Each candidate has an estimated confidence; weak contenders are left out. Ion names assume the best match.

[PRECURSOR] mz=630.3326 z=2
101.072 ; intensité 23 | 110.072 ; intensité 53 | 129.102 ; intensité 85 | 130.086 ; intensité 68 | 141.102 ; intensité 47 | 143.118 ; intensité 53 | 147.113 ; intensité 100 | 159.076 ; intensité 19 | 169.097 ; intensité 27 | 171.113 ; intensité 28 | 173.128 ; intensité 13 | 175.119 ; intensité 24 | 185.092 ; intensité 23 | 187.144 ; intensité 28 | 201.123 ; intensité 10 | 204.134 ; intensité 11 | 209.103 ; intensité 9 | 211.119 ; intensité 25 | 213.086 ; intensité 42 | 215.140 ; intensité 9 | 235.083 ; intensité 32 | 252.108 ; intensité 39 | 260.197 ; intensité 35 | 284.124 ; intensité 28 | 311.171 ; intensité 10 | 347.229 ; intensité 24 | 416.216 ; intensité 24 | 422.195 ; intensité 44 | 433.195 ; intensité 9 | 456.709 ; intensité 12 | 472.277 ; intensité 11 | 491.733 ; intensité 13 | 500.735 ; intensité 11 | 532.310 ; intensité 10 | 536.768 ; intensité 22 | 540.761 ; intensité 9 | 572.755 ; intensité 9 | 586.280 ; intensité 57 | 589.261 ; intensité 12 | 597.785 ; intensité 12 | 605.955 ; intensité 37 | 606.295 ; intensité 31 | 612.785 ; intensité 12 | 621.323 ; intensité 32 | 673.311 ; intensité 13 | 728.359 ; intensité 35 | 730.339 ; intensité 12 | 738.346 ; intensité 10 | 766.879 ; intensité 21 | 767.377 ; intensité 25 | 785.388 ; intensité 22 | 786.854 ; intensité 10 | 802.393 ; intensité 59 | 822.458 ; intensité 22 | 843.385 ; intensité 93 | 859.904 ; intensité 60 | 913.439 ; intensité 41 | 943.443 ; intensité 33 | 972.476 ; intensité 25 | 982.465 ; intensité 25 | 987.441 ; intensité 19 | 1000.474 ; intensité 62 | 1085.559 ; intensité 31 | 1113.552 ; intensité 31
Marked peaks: y1 +K = 147.113; y2 +L = 260.197; y3 +S = 347.229; y5 +GQ = 532.310; b6 = 728.359; b8 +GQ = 913.439; b9 +S = 1000.474; b9 2+ = 500.735; b10 +L = 1113.552; y1-H2O = 129.102; y1-NH3 = 130.086; b2-NH3 = 211.119; b7-H2O = 767.377; b9-H2O = 982.465; b9-H2O 2+ = 491.733; a9 = 972.476; a10 = 1085.559; parent-H2O 2+ = 621.323; imm(Q) = 101.072
Proposed peptides:
#1 ARLEEEGQSLK (prob. 99%)
Mods: none; Share of listed intensity explained: 37%; Observed mass: 1258.651 Da; Specificity: one end was not made by the enzyme

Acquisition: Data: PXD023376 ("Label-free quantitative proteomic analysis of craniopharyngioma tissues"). The sample comes from Homo sapiens. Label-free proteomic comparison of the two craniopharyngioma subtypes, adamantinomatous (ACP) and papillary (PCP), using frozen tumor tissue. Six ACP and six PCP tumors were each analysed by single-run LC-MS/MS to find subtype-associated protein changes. Recorded for this sample: material: tumor tissue; clinical group: adamantinomatous craniopharyngioma. The digesting enzyme was trypsin. MS2 spectra: HCD, acquired on Q Exactive Plus.